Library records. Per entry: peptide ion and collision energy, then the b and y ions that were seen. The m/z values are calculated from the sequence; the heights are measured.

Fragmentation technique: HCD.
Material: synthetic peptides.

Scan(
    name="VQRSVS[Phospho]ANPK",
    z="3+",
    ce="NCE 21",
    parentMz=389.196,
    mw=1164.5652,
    ions=[(147.113, 2, "y_1+"), (192.621, 3, "b_3++"), (228.134, 8, "b_2+"), (236.137, 2, "b_4++"), (244.166, 26, "y_2+"), (285.672, 5, "b_5++"), (358.208, 2, "y_3+"), (384.235, 4, "b_3+"), (429.246, 9, "y_4+"), (469.726, 62, "y_8++"), (471.267, 8, "b_4+"), (533.756, 100, "y_9++"), (570.336, 3, "b_5+"), (596.244, 12, "y_5+"), (922.414, 3, "b_8+")]
)

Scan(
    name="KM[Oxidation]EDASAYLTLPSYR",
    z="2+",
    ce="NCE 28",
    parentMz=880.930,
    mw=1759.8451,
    ions=[(175.119, 11, "y_1+"), (276.138, 14, "b_2+"), (405.180, 5, "b_3+"), (425.214, 5, "y_3+"), (520.207, 16, "b_4+"), (522.267, 100, "y_4+"), (591.244, 8, "b_5+"), (635.351, 27, "y_5+"), (678.276, 8, "b_6+"), (736.399, 46, "y_6+"), (749.313, 8, "b_7+"), (816.882, 5, "y_14++"), (912.377, 8, "b_8+"), (1012.546, 49, "y_8+"), (1025.461, 8, "b_9+"), (1083.583, 35, "y_9+"), (1126.509, 5, "b_10+"), (1170.615, 54, "y_10+"), (1239.593, 16, "b_11+"), (1241.652, 41, "y_11+"), (1356.679, 24, "y_12+"), (1485.722, 43, "y_13+"), (1632.757, 14, "y_14+")]
)

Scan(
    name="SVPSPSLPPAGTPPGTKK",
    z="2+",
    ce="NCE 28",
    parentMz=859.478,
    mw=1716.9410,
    ions=[(187.108, 2, "b_2+"), (371.193, 1, "b_4+"), (525.801, 15, "y_11++"), (627.382, 11, "y_6+"), (668.361, 5, "b_7+"), (674.385, 31, "y_14++"), (717.901, 3, "y_15++"), (766.428, 100, "y_16++"), (953.541, 6, "y_10+"), (1050.594, 75, "y_11+"), (1250.710, 1, "y_13+"), (1347.763, 8, "y_14+"), (1434.795, 2, "y_15+"), (1531.848, 3, "y_16+")]
)

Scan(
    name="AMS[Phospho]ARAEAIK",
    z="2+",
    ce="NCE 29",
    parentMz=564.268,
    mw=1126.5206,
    ions=[(147.113, 100, "y_1+"), (203.085, 5, "b_2+"), (260.197, 26, "y_2+"), (331.234, 21, "y_3+"), (370.083, 5, "b_3+"), (379.730, 18, "y_7++"), (399.154, 5, "b_7++"), (434.673, 6, "b_8++"), (463.229, 11, "y_8++"), (797.301, 7, "b_7+"), (868.338, 30, "b_8+"), (925.450, 8, "y_8+"), (981.422, 28, "b_9+")]
)

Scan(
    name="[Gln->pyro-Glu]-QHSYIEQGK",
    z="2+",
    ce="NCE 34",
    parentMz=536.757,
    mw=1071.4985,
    ions=[(147.113, 13, "y_1+"), (204.134, 34, "y_2+"), (249.098, 100, "b_2+"), (250.100, 8, "b_4++"), (332.193, 25, "y_3+"), (336.130, 59, "b_3+"), (461.235, 35, "y_4+"), (481.241, 3, "y_8++"), (499.194, 35, "b_4+"), (574.320, 34, "y_5+"), (612.278, 17, "b_5+"), (737.383, 24, "y_6+"), (741.320, 13, "b_6+"), (824.415, 57, "y_7+"), (869.379, 3, "b_7+"), (926.400, 2, "b_8+")]
)

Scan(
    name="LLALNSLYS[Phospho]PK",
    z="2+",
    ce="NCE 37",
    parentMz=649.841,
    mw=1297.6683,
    ions=[(147.113, 15, "y_1+"), (227.175, 100, "b_2+"), (244.166, 29, "y_2+"), (298.213, 40, "b_3+"), (411.164, 13, "y_3+"), (574.227, 7, "y_4+"), (687.311, 8, "y_5+"), (774.343, 15, "y_6+"), (888.386, 17, "y_7+"), (1001.470, 10, "y_8+"), (1072.507, 27, "y_9+")]
)

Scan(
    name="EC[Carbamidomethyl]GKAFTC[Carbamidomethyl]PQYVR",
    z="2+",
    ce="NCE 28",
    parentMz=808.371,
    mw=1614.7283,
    ions=[(175.119, 15, "y_1+"), (290.081, 15, "b_2+"), (475.197, 8, "b_4+"), (546.234, 23, "b_5+"), (635.324, 15, "y_10++"), (662.362, 38, "y_5+"), (663.835, 31, "y_11++"), (693.302, 15, "b_6+"), (743.850, 31, "y_12++"), (822.393, 38, "y_6+"), (923.440, 62, "y_7+"), (1070.509, 85, "y_8+"), (1141.546, 100, "y_9+"), (1326.662, 15, "y_11+")]
)

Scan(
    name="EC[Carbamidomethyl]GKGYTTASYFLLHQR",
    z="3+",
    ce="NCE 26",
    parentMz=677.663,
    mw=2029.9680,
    ions=[(175.119, 19, "y_1+"), (220.622, 12, "y_3++"), (277.164, 16, "y_4++"), (290.081, 16, "b_2+"), (303.178, 42, "y_2+"), (333.706, 17, "y_5++"), (347.102, 3, "b_3+"), (407.240, 38, "y_6++"), (440.236, 96, "y_3+"), (449.192, 4, "b_8++"), (475.197, 4, "b_4+"), (484.711, 3, "b_9++"), (488.772, 18, "y_7++"), (528.227, 11, "b_10++"), (532.218, 3, "b_5+"), (532.288, 29, "y_8++"), (553.320, 100, "y_4+"), (567.806, 11, "y_9++"), (609.758, 8, "b_11++"), (618.330, 7, "y_10++"), (666.405, 92, "y_5+"), (668.854, 11, "y_11++"), (683.293, 9, "b_12++"), (695.282, 5, "b_6+"), (739.835, 4, "b_13++"), (750.386, 6, "y_12++"), (778.896, 55, "y_13++"), (796.329, 4, "b_7+"), (813.473, 78, "y_6+"), (842.944, 10, "y_14++"), (864.906, 10, "b_15++"), (871.455, 51, "y_15++"), (897.377, 6, "b_8+"), (928.935, 5, "b_16++"), (968.414, 6, "b_9+"), (976.536, 27, "y_7+"), (1055.446, 14, "b_10+"), (1063.568, 28, "y_8+"), (1134.605, 8, "y_9+"), (1218.510, 12, "b_11+"), (1235.653, 2, "y_10+"), (1365.578, 6, "b_12+"), (1556.786, 2, "y_13+"), (1591.746, 4, "b_14+")]
)

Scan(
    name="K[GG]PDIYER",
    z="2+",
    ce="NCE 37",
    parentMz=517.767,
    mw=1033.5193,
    ions=[(175.119, 19, "y_1+"), (304.162, 4, "y_2+"), (340.198, 3, "b_2+"), (396.698, 9, "y_6++"), (455.225, 3, "b_3+"), (467.225, 15, "y_3+"), (580.309, 36, "y_4+"), (695.336, 27, "y_5+"), (731.372, 2, "b_5+"), (792.389, 100, "y_6+")]
)

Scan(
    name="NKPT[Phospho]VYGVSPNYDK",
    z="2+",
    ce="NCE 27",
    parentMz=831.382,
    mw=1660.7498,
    ions=[(147.113, 15, "y_1+"), (243.145, 81, "b_2+"), (262.140, 16, "y_2+"), (425.203, 13, "y_3+"), (521.212, 8, "b_4+"), (539.246, 8, "y_4+"), (620.280, 24, "b_5+"), (636.299, 47, "y_5+"), (710.313, 68, "y_12++"), (723.331, 78, "y_6+"), (879.421, 68, "y_8+"), (939.434, 32, "b_8+"), (1026.466, 8, "b_9+"), (1042.484, 100, "y_9+"), (1141.552, 32, "y_10+"), (1419.619, 94, "y_12+")]
)

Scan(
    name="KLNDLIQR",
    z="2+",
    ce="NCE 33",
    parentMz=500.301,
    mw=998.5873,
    ions=[(242.186, 5, "b_2+"), (416.262, 8, "y_3+"), (529.346, 8, "y_4+"), (584.340, 1, "b_5+"), (758.416, 100, "y_6+"), (871.500, 83, "y_7+")]
)

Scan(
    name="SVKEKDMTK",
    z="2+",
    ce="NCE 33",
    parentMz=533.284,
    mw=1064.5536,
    ions=[(147.113, 37, "y_1+"), (187.108, 16, "b_2+"), (248.160, 19, "y_2+"), (379.201, 24, "y_3+"), (440.234, 100, "y_7++"), (444.245, 17, "b_4+"), (489.768, 16, "y_8++"), (494.228, 19, "y_4+"), (622.323, 25, "y_5+"), (687.367, 13, "b_6+"), (751.365, 76, "y_6+"), (818.408, 10, "b_7+"), (879.460, 100, "y_7+"), (919.455, 10, "b_8+")]
)